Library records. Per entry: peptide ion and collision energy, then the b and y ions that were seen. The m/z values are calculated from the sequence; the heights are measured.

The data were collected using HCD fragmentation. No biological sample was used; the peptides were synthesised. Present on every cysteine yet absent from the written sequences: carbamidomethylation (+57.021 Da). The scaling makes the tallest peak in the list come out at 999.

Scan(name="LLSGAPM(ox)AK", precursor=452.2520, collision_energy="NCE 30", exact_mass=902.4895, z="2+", mz=[677.329, 227.175, 462.238, 590.297, 147.113, 790.413, 533.275, 395.710, 339.168, 314.207], intensity=[999, 323, 229, 142, 105, 104, 50, 43, 28, 17], ann=["y7", "b2", "y4", "y6", "y1", "y8", "y5", "y8++", "y7++", "b3"])

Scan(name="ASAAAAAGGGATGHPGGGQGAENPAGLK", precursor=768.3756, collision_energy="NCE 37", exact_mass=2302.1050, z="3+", mz=[1252.628, 230.114, 485.308, 301.151, 372.188, 317.218, 599.351, 147.113, 626.818, 159.076, 895.432, 443.225, 930.951, 856.452, 966.470, 1155.575, 260.197, 1098.554, 1447.667, 388.255, 728.394, 866.922, 838.411, 724.337, 1001.988, 774.382, 695.347, 1041.532, 799.431, 723.858, 1446.708, 526.249, 514.262, 984.511, 1037.507, 1389.687, 809.900, 603.286, 628.305, 1547.756, 788.367, 1205.566, 958.436], intensity=[999, 821, 770, 636, 451, 386, 254, 237, 230, 228, 217, 215, 163, 146, 143, 133, 115, 90, 84, 83, 83, 80, 74, 74, 71, 69, 67, 52, 51, 41, 37, 33, 26, 25, 23, 22, 21, 16, 15, 14, 14, 14, 14], ann=["y14", "b3", "y5", "b4", "b5", "y3", "y6", "y1", "y14++", "b2", "y21++", "b6", "y22++", "y9", "y23++", "y13", "y2", "y12", "b19", "y4", "y7", "y20++", "y19++", "b19++", "y24++", "y17++", "y15++", "y11", "y8", "y16++", "y16", "b14++", "b7", "y10", "y25++", "y15", "y18++", "b16++", "b9", "y17", "b21++", "b16", "b24++"])

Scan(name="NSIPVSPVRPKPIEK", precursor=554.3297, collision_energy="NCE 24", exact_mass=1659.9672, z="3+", mz=[673.911, 315.166, 730.453, 202.082, 773.969, 575.851, 625.385, 532.335, 486.292, 1150.694, 276.155, 147.113, 1063.662, 412.219], intensity=[999, 113, 76, 56, 13, 11, 10, 3, 3, 3, 2, 2, 1, 1], ann=["y12++", "b3", "y13++", "b2", "y14++", "y10++", "y11++", "y9++", "y4", "y10", "y2", "y1", "y9", "b4"])

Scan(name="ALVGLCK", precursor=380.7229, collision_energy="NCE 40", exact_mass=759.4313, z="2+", mz=[307.143, 185.128, 477.249, 147.113, 576.317, 420.228, 284.197, 689.401, 341.218, 288.662], intensity=[999, 261, 242, 173, 82, 70, 3, 3, 2, 1], ann=["y2", "b2", "y4", "y1", "y5", "y3", "b3", "y6", "b4", "y5++"])

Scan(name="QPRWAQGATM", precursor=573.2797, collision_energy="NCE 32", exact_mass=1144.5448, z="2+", mz=[251.106, 150.058, 895.453, 767.395, 639.336, 824.416, 996.501, 498.754, 412.712], intensity=[999, 736, 606, 441, 245, 234, 219, 219, 125], ann=["y2", "y1", "b8", "b6", "b5", "b7", "b9", "b9++", "b7++"])

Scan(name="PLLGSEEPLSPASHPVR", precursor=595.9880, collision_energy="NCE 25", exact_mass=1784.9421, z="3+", mz=[788.410, 211.144, 726.367, 763.421, 382.214, 530.799, 731.868, 850.453, 425.730, 371.240, 175.119, 844.952, 324.228, 703.357, 298.169, 936.504, 1023.536, 1060.590], intensity=[999, 859, 731, 661, 525, 491, 430, 343, 336, 276, 237, 216, 186, 183, 142, 133, 131, 121], ann=["y15++", "b2", "b7", "y7", "y7++", "y10++", "y14++", "y8", "y8++", "y3", "y1", "y16++", "b3", "y13++", "y5++", "b9", "b10", "y10"])

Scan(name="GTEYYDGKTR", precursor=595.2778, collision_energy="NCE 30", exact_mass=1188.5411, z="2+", mz=[739.373, 902.437, 576.310, 461.283, 1031.479, 451.722, 516.243, 288.119, 159.076, 566.767, 276.167, 370.190, 451.182, 175.119, 404.262, 1015.437, 729.273, 614.246, 288.659], intensity=[999, 688, 568, 463, 324, 322, 261, 253, 203, 107, 96, 81, 76, 61, 26, 16, 9, 9, 6], ann=["y6", "y7", "y5", "y4", "y8", "y7++", "y8++", "b3", "b2", "y9++", "y2", "y6++", "b4", "y1", "y3", "b9", "b6", "b5", "y5++"])

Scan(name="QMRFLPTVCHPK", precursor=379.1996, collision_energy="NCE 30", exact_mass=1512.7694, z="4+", mz=[244.166, 741.371, 541.255, 640.324, 147.113, 419.716, 563.276, 416.207, 381.224, 567.283, 676.360, 371.189, 280.146, 476.258, 838.424, 320.665, 282.142], intensity=[999, 686, 611, 542, 487, 482, 360, 254, 236, 139, 136, 112, 55, 51, 50, 44, 42], ann=["y2", "y6", "y4", "y5", "y1", "y7++", "b4", "b3", "y3", "b9++", "b5", "y6++", "y7+++", "y8++", "y7", "y5++", "b4++"])

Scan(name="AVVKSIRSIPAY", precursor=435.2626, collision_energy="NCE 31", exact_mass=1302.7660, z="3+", mz=[182.081, 477.808, 171.113, 526.335, 421.266, 561.853, 270.181, 954.609, 377.750, 253.118, 350.171, 841.525, 754.493, 485.308, 398.276, 906.504, 1051.662], intensity=[999, 506, 357, 177, 170, 163, 75, 75, 64, 61, 35, 23, 17, 16, 9, 5, 3], ann=["y1", "b9++", "b2", "b10++", "b8++", "b11++", "b3", "b9", "b7++", "y2", "y3", "b8", "b7", "b5", "b4", "y8", "b10"])

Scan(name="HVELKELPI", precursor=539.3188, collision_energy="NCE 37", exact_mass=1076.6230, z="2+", mz=[229.155, 237.135, 366.177, 479.261, 736.399, 849.483, 607.356, 368.703, 425.245, 342.239, 240.134, 132.102, 473.771, 304.182], intensity=[999, 292, 155, 148, 105, 91, 70, 40, 33, 28, 24, 13, 13, 5], ann=["y2", "b2", "b3", "b4", "b6", "b7", "b5", "b6++", "b7++", "y3", "b4++", "y1", "b8++", "b5++"])